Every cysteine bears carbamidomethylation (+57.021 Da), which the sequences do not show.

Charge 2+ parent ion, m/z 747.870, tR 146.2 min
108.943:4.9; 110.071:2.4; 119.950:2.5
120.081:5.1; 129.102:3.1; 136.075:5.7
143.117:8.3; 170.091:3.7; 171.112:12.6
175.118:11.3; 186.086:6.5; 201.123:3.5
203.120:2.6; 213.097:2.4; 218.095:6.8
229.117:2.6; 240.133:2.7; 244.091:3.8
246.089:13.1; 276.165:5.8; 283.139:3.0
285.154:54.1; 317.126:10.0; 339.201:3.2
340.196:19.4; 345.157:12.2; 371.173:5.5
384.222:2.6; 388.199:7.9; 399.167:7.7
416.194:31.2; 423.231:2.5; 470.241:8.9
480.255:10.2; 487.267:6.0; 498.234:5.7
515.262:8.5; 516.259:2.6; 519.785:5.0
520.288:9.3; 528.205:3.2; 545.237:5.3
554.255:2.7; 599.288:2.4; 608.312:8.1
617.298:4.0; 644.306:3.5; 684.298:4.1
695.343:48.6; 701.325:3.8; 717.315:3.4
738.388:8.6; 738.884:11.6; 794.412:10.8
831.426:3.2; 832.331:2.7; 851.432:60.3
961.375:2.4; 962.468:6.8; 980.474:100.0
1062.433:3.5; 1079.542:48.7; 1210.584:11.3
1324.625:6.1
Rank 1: VANMVEGVSQGFTR
Posterior probability: 99%
Not ruled out: none found
Mods: none | Chemical formula: C63H103N19O21S | Theoretical neutral mass: 1493.7297 Da | Explained intensity: 79% | Termini: one end was not made by the enzyme
Marked peaks: {"immonium F": 120.081, "a2+": 143.117, "b2+": 171.112, "y1+": 175.118, "int(AN)": 186.086, "int(VE-CO)": 201.123, "int(NM-CO)": 218.095, "int(VE)": 229.117, "int(NM)": 246.089, "y2+": 276.165, "b3+": 285.154, "int(ANM)": 317.126, "int(NMV)": 345.157, "a4+": 388.199, "b4-NH3+": 399.167, "b4+": 416.194, "y3+": 423.231, "y4+": 480.255, "a5+": 487.267, "b5-NH3+": 498.234, "b5+": 515.262, "y5+": 608.312, "b6+": 644.306, "b7-NH3+": 684.298, "y6+": 695.343, "b7+": 701.325, "y7+": 794.412, "y8+": 851.432, "y9-H2O+": 962.468, "y9+": 980.474, "y10+": 1079.542, "y11+": 1210.584, "y12+": 1324.625}

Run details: The proteins had been digested by trypsin. Peptides were fragmented with HCD and the spectra were recorded on Q Exactive.